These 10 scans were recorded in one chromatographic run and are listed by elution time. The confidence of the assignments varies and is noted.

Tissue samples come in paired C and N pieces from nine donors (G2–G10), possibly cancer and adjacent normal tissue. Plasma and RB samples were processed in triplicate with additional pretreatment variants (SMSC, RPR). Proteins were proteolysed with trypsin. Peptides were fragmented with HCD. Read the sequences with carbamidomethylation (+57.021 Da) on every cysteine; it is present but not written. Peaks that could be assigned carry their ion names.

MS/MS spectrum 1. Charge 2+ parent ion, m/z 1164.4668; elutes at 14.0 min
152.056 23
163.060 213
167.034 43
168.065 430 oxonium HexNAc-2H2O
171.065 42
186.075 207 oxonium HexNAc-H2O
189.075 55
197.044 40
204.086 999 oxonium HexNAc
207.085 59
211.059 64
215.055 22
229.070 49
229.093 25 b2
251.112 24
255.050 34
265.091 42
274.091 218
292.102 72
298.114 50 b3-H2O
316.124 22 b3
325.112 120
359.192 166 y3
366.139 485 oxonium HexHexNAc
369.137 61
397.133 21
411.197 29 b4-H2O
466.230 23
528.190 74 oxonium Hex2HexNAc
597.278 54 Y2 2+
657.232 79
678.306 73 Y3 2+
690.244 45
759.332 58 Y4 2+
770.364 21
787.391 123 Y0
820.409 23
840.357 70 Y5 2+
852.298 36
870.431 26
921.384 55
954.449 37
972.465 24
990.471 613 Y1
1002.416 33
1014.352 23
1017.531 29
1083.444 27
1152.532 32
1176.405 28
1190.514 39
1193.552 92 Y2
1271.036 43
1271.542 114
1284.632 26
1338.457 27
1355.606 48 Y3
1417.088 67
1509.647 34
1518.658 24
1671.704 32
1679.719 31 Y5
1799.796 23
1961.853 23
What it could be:
#1 NNSIPDK, glycosylated (about 1541 Da of glycan, composition uncertain), probability 0.90

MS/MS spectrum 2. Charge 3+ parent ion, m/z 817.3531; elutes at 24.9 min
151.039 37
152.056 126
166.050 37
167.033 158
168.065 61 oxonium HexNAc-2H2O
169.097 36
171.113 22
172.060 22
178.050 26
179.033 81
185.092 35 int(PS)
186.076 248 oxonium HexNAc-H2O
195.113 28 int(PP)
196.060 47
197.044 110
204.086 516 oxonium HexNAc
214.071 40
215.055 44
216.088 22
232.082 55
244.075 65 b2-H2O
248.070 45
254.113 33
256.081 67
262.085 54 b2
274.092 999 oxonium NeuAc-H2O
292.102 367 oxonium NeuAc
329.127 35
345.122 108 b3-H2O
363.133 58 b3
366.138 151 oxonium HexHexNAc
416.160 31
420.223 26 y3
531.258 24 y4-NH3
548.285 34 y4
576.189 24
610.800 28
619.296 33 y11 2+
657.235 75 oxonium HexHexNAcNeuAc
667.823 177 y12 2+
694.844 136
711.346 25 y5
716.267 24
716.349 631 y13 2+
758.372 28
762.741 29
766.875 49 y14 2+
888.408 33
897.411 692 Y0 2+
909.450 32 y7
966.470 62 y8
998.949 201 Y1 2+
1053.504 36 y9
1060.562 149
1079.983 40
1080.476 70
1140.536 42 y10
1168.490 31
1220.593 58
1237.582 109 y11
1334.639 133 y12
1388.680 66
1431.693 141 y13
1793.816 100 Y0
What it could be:
#1 CTTPPPSSGPTYQCLK plus O-linked sugar of composition HexNAc1Hex1NeuAc1 (+656.228 Da), site not determined, probability 0.90

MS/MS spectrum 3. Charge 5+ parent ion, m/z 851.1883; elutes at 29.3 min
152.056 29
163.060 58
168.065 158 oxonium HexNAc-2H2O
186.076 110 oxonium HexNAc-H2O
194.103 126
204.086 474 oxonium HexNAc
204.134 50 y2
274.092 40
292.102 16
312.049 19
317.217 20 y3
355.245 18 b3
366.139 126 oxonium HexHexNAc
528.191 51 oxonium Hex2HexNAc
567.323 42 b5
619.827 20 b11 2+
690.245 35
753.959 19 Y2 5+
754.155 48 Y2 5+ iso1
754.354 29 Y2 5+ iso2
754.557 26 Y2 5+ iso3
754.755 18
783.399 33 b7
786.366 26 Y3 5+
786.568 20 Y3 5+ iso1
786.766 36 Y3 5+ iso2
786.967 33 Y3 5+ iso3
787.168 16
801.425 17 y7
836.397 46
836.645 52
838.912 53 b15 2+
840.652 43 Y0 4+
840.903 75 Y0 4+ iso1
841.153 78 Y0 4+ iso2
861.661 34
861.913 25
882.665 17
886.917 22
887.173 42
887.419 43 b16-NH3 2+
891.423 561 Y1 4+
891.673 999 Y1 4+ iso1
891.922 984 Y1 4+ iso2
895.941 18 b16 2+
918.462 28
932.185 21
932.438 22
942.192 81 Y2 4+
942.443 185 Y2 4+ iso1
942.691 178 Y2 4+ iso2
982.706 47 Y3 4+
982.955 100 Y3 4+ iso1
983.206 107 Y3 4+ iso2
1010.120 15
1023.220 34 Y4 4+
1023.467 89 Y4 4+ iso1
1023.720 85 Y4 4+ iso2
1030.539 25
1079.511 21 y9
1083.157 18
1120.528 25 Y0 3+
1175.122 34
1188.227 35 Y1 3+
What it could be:
#1 VVRPDSELGERPPEDNQSFQYDHEAFLGK carrying about 892 Da of N-glycan of unsettled composition, probability 0.90

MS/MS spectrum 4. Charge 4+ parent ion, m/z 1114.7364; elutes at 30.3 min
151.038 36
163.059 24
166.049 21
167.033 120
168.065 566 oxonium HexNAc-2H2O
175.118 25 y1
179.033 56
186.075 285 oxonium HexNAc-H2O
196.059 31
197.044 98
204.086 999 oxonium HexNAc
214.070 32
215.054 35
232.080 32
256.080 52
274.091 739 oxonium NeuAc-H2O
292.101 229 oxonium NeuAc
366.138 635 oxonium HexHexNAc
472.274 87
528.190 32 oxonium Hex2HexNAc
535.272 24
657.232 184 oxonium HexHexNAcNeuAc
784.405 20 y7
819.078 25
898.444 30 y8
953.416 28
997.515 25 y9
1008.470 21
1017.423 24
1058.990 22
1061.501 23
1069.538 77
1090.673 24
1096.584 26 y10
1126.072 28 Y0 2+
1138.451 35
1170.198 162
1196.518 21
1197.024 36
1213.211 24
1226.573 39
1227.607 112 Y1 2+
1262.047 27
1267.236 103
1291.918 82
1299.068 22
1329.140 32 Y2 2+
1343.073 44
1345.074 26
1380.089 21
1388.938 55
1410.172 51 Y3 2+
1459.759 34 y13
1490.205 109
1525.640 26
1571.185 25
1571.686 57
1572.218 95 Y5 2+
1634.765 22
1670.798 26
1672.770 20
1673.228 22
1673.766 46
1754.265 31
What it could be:
#1 KEGYSN(HexNAc4Hex5NeuAc2)ISYIVVNHQGISSR, probability 0.90

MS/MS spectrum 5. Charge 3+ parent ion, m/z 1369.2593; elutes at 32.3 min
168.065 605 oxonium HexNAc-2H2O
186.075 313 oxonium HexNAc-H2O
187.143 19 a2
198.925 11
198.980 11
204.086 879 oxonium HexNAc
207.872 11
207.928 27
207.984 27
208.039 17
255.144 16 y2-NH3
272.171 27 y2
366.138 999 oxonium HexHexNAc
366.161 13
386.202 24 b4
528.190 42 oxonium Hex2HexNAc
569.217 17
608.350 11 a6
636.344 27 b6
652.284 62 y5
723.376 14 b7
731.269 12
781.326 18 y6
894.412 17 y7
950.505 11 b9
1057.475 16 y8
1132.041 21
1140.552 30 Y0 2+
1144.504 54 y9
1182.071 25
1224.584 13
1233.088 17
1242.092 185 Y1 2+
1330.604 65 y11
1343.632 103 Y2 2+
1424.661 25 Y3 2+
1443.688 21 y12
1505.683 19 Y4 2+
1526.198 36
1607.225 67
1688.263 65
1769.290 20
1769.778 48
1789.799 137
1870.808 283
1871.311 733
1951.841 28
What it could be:
#1 TINGIHSN(HexNAc5Hex5)ISVSYLEGCYPR, probability 0.90

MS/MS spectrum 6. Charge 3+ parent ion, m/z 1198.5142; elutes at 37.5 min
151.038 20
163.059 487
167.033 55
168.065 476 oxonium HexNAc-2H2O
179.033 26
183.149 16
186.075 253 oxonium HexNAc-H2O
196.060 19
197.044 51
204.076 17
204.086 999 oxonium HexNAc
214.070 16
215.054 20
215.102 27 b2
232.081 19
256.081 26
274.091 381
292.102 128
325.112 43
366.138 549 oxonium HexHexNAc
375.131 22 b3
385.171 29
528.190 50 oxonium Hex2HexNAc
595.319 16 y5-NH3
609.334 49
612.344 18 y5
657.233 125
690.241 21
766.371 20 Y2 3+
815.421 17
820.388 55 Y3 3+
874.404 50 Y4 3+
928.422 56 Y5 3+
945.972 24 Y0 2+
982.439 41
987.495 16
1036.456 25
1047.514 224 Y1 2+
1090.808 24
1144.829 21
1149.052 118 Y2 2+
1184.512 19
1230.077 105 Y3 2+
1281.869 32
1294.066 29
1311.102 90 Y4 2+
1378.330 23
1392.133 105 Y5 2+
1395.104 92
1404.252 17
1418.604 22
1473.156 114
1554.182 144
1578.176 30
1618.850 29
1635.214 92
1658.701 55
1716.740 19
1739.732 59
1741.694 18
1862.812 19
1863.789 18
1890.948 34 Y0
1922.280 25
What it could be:
#1 VDCTPLMYSLVHNLTK carrying about 1703 Da of N-glycan of unsettled composition, probability 0.90

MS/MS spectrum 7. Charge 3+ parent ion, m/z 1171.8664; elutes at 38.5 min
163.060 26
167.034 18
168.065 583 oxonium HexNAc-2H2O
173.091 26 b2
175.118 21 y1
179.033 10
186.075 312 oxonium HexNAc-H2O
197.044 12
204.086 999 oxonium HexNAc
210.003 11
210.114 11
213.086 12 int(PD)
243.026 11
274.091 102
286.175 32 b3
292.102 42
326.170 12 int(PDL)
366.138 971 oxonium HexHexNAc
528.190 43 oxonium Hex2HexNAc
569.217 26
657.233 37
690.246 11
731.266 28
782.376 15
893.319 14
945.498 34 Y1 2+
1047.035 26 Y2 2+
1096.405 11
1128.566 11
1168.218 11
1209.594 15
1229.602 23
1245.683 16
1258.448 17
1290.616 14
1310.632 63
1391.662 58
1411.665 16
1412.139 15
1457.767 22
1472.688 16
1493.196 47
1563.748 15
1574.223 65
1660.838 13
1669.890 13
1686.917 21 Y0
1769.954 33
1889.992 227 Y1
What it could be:
#1 TALFPDLLAQGNASLR with an N-glycan of about 1826 Da, composition not settled, taking the precursor as the M+1 isotope peak, probability 0.90

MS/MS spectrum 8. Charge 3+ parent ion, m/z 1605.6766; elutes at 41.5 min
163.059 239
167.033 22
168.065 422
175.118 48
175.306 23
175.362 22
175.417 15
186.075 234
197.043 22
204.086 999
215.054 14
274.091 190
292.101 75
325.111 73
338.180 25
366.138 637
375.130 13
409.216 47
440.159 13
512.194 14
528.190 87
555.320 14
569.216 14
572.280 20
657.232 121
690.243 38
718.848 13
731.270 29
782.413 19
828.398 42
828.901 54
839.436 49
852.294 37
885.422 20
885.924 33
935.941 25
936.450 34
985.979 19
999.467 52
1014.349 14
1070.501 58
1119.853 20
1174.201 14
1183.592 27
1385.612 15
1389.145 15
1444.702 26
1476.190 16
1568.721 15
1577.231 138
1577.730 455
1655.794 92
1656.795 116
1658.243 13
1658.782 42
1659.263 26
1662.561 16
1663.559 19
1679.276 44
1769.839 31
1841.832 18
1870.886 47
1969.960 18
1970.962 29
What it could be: no confident match

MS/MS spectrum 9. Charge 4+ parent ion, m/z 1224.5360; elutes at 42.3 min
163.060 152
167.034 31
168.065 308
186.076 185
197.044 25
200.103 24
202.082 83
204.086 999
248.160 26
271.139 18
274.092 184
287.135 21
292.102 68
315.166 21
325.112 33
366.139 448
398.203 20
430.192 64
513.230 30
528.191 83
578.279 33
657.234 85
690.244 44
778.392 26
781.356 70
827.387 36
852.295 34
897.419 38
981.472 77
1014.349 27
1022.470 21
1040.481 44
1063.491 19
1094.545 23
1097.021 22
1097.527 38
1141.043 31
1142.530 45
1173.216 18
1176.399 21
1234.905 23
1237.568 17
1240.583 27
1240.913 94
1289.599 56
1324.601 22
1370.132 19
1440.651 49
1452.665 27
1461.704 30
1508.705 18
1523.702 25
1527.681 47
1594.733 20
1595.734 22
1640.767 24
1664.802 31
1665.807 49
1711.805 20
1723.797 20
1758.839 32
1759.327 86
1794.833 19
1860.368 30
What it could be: no confident match

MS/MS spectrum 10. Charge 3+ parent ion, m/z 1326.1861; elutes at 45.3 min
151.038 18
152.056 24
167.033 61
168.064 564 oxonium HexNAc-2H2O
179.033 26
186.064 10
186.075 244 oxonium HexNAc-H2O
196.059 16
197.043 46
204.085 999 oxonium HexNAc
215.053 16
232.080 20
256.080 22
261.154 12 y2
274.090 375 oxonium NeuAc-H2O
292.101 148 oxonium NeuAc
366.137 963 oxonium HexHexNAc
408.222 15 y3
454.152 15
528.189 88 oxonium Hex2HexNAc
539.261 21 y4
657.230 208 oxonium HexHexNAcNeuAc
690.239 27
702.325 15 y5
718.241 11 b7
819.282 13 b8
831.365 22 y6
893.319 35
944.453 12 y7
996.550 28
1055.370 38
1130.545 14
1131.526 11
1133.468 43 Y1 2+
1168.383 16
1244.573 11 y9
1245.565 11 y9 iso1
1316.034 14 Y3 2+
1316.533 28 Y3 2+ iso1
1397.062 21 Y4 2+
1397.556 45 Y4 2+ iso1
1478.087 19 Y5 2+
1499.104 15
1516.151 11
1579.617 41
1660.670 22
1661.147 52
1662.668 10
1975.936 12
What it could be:
#1 DADACN(HexNAc4Hex5NeuAc1)ATNWIEYMFNK, probability 0.90